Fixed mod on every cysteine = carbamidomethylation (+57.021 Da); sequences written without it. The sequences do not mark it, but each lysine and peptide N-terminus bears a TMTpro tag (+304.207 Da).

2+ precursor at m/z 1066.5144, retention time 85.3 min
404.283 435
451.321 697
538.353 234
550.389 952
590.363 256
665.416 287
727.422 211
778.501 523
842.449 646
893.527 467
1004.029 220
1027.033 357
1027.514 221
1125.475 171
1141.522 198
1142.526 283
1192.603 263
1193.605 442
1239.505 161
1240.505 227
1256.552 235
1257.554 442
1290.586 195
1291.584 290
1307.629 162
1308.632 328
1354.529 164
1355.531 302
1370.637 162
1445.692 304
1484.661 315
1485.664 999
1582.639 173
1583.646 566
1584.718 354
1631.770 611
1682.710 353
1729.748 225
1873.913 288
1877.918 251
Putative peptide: VWHDS[Phospho]DDDIDVK
Posterior probability: 99%
Chemical formula: C78[13C]14H141N18[15N]4O33P; Theoretical neutral mass: 2131.0120 Da; Backbone bonds with an ion: 9 of 11; Taxon: Plasmodium falciparum; Measured neutral mass: 2131.014 Da; Order not shown by the fragments: S5-D7
Fragment matches: y1 451.321; y2 550.389; y3 665.416; y4 778.501; y5 893.527; y8 1290.586; b1 404.283; b2 590.363; b3 727.422; b4 842.449; b7 1239.505; b8 1354.529; b10 1582.639; y8-H3PO4 1192.603; y9-H3PO4 1307.629; b7-H3PO4 1141.522; b8-H3PO4 1256.552; b10-H3PO4 1484.661; b7 iso1 1240.505; y8 iso1 1291.584

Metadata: Source organism: Plasmodium falciparum 3D7. Experimental condition: strain: 3D7; material: schizonts; treatment: compound 2 for 2 h then washout for 15 min; extract: phosphopeptides (SMOAC TiO2 and Fe-NTA), high pH reversed-phase fraction; tmt mix: PKG-GFP control, pkg T695A and pkg T695E lines (rapamycin treated), 3 biological x 2 technical replicates; fraction: 4. The enzyme used for digestion was trypsin. Fragmentation was carried out by CID, with Orbitrap Eclipse as the instrument.